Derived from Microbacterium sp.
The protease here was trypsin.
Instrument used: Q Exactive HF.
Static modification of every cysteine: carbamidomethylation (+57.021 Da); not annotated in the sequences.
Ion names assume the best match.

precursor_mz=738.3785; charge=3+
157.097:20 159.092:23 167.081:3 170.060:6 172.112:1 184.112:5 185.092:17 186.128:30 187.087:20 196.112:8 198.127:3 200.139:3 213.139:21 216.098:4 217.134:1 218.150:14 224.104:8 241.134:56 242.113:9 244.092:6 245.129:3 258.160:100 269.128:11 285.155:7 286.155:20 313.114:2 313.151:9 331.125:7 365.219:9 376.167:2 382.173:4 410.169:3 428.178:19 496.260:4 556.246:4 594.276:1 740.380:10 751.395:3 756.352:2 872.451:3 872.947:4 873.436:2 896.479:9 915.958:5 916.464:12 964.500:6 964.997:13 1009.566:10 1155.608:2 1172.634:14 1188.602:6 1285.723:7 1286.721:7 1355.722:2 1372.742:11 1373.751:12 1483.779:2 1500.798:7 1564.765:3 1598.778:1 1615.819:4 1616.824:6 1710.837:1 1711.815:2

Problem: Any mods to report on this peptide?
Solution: No, none.

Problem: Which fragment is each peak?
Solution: 218.150 (y2), 365.219 (y3), 496.260 (y4), 740.380 (y6), 896.479 (y7), 1009.566 (y8), 1172.634 (y9), 1285.723 (y10), 1372.742 (y11), 1500.798 (y12), 1615.819 (y13), 872.451 (y15(2+)), 915.958 (y16(2+)), 964.500 (y17(2+)), 286.155 (b2), 200.139 (y2-H2O), 1155.608 (y9-NH3), 1355.722 (y11-NH3), 1483.779 (y12-NH3), 1598.778 (y13-NH3), 258.160 (a2), 157.097 (internal PS-CO), 167.081 (internal PS-H2O), 185.092 (internal PS), 216.098 (internal QS), 217.134 (internal PF-CO), 224.104 (internal PSG-H2O), 242.113 (internal PSG), 244.092 (internal DQ), 245.129 (internal PF), 313.114 (internal DQS-H2O), 313.151 (internal PSGA), 331.125 (internal DQS), 376.167 (internal PFM), 428.178 (internal PSGAD), 594.276 (internal PFMFA), 159.092 (W immonium), 872.947 (y15(2+)+i), 964.997 (y17(2+)+i), 1286.721 (y10+i), 1373.751 (y11+i), 1616.824 (y13+i)

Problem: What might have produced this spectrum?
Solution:
- WVPSGADQSLYLRPFMFAK | 99%

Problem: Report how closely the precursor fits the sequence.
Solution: With a calculated m/z of 738.3786, the error comes to -0.1 ppm.

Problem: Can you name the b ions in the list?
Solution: b2.